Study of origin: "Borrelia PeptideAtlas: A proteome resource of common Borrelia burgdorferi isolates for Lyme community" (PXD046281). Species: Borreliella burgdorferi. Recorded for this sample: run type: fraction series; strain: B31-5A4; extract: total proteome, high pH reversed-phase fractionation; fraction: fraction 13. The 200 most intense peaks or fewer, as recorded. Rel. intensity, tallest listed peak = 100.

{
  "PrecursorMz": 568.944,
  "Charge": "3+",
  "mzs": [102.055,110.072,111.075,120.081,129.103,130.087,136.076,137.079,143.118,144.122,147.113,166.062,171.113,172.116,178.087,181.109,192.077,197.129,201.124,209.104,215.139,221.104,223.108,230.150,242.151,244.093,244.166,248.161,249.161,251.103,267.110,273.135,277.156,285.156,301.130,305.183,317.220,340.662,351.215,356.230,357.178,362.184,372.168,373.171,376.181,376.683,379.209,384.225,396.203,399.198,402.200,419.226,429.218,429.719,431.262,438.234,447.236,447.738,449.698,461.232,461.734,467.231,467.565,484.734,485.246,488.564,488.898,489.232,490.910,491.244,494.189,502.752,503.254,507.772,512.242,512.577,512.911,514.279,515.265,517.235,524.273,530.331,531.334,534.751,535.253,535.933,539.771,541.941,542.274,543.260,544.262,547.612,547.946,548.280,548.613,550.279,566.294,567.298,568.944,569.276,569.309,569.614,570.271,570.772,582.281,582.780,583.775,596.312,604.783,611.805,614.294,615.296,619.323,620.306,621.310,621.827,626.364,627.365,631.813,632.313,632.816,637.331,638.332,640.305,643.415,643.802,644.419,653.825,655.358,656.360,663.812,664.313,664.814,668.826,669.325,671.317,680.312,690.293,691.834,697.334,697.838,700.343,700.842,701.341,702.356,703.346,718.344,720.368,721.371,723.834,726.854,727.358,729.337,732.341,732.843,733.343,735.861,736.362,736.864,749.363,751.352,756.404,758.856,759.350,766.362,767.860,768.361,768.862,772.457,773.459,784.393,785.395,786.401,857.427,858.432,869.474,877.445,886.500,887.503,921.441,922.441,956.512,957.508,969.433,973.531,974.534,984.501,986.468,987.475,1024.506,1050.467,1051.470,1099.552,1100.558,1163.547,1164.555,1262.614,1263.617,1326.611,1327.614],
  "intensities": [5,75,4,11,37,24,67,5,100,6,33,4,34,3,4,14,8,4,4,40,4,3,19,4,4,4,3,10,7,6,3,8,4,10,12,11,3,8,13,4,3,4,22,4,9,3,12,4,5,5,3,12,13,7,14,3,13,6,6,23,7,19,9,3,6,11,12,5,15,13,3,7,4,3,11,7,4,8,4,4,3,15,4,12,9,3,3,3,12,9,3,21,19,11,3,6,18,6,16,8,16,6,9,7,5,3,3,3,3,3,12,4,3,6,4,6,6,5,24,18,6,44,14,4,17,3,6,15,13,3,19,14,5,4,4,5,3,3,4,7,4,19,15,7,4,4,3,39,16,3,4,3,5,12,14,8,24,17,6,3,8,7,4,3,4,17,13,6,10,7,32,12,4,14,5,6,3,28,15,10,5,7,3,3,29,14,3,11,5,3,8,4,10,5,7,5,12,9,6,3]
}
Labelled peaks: 143.12 a2, 110.07 immonium H, 136.08 immonium Y, 637.33 y6, 209.10 int(AH), 720.37 y7-CH4SO, 129.10 y1-H2O, 171.11 b2, 147.11 y1, 784.39 b7, 631.81 y11-CH4SO^2+, 735.86 y13-CH4SO^2+, 130.09 y1-NH3, 461.23 b8^2+, 372.17 int(AHY), 547.61 parent-CH4SO^3+, 663.81 y11^2+, 547.95 parent-CH4SO^3+ M+1, 700.34 y12-CH4SO^2+, 632.31 y11-CH4SO^2+ M+1, 566.29 y5, 736.36 y13-CH4SO^2+ M+1, 767.86 y13^2+, 568.94 parent^3+, 721.37 y7-CH4SO M+1, 700.84 y12-CH4SO^2+ M+1, 664.31 y11^2+ M+1, 638.33 y6 M+1, 857.43 y8-CH4SO, 181.11 int(AH-CO), 732.84 y12^2+ M+1, 768.36 y13^2+ M+1, 351.22 a4, 655.36 b6, 534.75 b9^2+, 379.21 b4, 1262.61 y11-CH4SO, 419.23 y4, 301.13 int(HY), 542.27 b5, 732.34 y12^2+, 785.40 b7 M+1, 488.90 y12^3+ M+1, 488.56 y12^3+, 548.28 parent-CH4SO^3+ M+2, 305.18 y3, 120.08 immonium F, 512.24 y13^3+, 986.47 y9-CH4SO, 248.16 y2, 1099.55 y10-CH4SO, 543.26 int(HYLE), 1263.62 y11-CH4SO M+1, 535.25 b9^2+ M+1, 1050.47 y9, 273.14 int(HY-CO), 569.28 parent^3+ M+1, 514.28 a5, 733.34 y12^2+ M+2, 1163.55 y10, 512.58 y13^3+ M+1, 701.34 y12-CH4SO^2+ M+2, 461.73 b8^2+ M+1, 249.16 int(YL-CO), 756.40 a7, 736.86 y13-CH4SO^2+ M+2, 768.86 y13^2+ M+2, 485.25 int(IAHY), 569.61 parent^3+ M+2, 144.12 a2 M+1, 550.28 y10-CH4SO^2+, 620.31 y6-NH3, 567.30 y5 M+1, 632.82 y11-CH4SO^2+ M+2, 1326.61 y11, 1100.56 y10-CH4SO M+1, 582.28 y10^2+, 987.48 y9-CH4SO M+1, 1164.56 y10 M+1, 858.43 y8-CH4SO M+1, 137.08 immonium Y M+1, 664.81 y11^2+ M+2, 729.34 b13^2+, 489.23 y12^3+ M+2, 627.37 a6, 102.06 immonium E, 277.16 int(YL), 373.17 int(AHY) M+1, 758.86 y13-H2O^2+, 242.15 b3, 1051.47 y9 M+1, 111.08 immonium H M+1, 512.91 y13^3+ M+2, 230.15 y2-H2O, 786.40 b7 M+2, 621.31 y6-NH3 M+1, 267.11 int(EH), 1327.61 y11 M+1, 544.26 int(HYLE) M+1, 548.61 parent-CH4SO^3+ M+3, 582.78 y10^2+ M+1, 402.20 y4-NH3, 759.35 y13-H2O^2+ M+1, 619.32 y6-H2O, 656.36 b6 M+1, 172.12 b2 M+1, 723.83 y12-NH3^2+, 643.80 b11^2+
Ranking:
1) GIAHYLEHM(ox)AFNGTK - firm
Modified residues: oxidation on M9
Elemental formula: C76H113N21O22S
Explained intensity: 69%
Bonds covered: 13 of 14
Stretches of unproven order: G1-I2